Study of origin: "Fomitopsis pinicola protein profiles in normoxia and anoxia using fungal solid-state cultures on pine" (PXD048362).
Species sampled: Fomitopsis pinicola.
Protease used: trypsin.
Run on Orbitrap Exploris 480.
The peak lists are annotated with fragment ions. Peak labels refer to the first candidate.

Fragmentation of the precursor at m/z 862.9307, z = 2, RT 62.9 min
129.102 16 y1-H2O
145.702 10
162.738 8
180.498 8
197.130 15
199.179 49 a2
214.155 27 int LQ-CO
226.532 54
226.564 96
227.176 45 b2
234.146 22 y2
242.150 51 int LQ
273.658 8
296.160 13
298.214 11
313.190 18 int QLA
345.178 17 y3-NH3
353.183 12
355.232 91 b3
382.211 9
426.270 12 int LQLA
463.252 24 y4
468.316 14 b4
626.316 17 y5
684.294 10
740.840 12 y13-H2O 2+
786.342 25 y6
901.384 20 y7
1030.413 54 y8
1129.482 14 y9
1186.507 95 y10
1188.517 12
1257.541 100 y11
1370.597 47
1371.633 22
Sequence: LLQLAGVEDC[+57.0215]YTQSK (prob. 0.99)
Mods: carbamidomethylation on C10; Calculated mass: 1723.8451 Da; Error: +1.0 ppm; Matched intensity: 68%; Bond coverage: 11 of 14; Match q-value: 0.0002; Measured neutral mass: 1723.847 Da; Stretches of unproven order: T12-Q13, S14-K15